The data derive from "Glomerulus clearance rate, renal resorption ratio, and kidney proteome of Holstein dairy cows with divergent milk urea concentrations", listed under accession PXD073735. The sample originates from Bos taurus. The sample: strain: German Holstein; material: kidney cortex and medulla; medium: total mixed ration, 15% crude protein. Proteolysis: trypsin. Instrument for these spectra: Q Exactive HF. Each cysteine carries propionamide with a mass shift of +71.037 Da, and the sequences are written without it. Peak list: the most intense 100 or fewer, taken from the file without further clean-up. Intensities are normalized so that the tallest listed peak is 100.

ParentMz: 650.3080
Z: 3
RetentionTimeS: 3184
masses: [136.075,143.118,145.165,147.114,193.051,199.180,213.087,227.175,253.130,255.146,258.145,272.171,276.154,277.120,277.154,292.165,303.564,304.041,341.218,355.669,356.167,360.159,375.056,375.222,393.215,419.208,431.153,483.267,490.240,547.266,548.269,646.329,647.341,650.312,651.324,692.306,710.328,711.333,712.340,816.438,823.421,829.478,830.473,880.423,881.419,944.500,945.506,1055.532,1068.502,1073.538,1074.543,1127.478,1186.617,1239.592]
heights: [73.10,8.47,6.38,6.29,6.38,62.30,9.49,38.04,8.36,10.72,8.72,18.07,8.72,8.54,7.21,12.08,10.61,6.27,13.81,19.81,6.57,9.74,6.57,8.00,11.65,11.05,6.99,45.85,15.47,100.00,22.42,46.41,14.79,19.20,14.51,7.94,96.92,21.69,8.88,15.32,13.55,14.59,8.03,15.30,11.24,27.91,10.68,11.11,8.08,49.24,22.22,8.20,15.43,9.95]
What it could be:
#1 YKTPDFESTGLYGAM(ox)PR | 99%
Mods: oxidation on M15
Theoretical neutral mass: 1947.9037 Da
Cleavages seen: 10 of 16
Measured neutral mass: 1947.902 Da
Assigned peaks: 272.171: y2+; 419.208: y3+; 490.240: y4+; 547.266: y5+; 710.328: y6+; 355.669: y6++; 823.421: y7+; 880.423: y8+; 1068.502: y10+; 292.165: b2+; 393.215: b3+; 1239.592: b11+; 255.146: y2-NH3+; 483.267: y5-CH4SO+; 646.329: y6-CH4SO+; 816.438: y8-CH4SO+; 650.312: p+++; 213.087: int. PD; 277.120: int. FE; 277.154: int. LY; 136.075: imm. Y; 356.167: y6++ 13C; 548.269: y5+ 13C; 711.333: y6+ 13C; 712.340: y6+ 13C2; 881.419: y8+ 13C